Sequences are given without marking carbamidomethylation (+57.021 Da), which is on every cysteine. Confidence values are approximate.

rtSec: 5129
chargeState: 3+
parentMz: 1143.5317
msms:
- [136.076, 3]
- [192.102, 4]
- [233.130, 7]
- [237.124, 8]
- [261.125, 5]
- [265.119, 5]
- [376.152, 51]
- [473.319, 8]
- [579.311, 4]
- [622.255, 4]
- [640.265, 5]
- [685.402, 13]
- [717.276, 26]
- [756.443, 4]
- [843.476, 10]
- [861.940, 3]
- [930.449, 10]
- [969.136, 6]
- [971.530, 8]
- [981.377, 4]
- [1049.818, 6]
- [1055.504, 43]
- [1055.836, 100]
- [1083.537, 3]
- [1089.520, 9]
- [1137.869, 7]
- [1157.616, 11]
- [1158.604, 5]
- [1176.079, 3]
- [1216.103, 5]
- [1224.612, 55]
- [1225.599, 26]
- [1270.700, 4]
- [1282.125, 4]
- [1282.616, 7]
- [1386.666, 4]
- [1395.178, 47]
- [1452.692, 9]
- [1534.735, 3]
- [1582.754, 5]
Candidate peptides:
- YTPYDPEDPGQETNVSMSFIWQSAPDIGRK (confident)
Modifications: none
Molecular formula: C152H222N38O51S
Calculated monoisotopic mass: 3427.5667 Da
Explained intensity: 87%
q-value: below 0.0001
Measured neutral mass: 3427.573 Da
Order not shown by the fragments: Y1-T2, P3-Y4, P6-E7, G10-Q11, E12-V15, S16-F19, P25-D26, I27-K30
Peak identities: imm Y at 136.076; internal-PY-CO at 233.130; a2 at 237.124; internal-PY at 261.125; b2 at 265.119; internal-PYD at 376.152; y4 at 473.319; y10(2+) at 579.311; b5-H2O at 622.255; b5 at 640.265; y6 at 685.402; internal-PYDPED at 717.276; y7 at 756.443; y8 at 843.476; y15(2+) at 861.940; y9 at 971.530; b8 at 981.377; y28(3+) at 1055.504; y28(3+) iso1 at 1055.836; y19(2+) at 1083.537; p-NH3(3+) at 1137.869; y10 at 1157.616; y21(2+) at 1176.079; y22-NH3(2+) at 1216.103; y22(2+) at 1224.612; y11 at 1270.700; y23(2+) at 1282.125; y23(2+) iso1 at 1282.616; y25-NH3(2+) at 1386.666; y25(2+) at 1395.178; y26(2+) at 1452.692; y28(2+) at 1582.754

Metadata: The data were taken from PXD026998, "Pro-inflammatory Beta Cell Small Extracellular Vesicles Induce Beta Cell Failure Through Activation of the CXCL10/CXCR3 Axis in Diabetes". The sample analysed here came from Mus musculus. Sample conditions: strain: MIN6; material: small extracellular vesicles from beta cells. Enzyme: trypsin. Acquisition details: instrument Orbitrap Fusion Lumos, fragmentation HCD.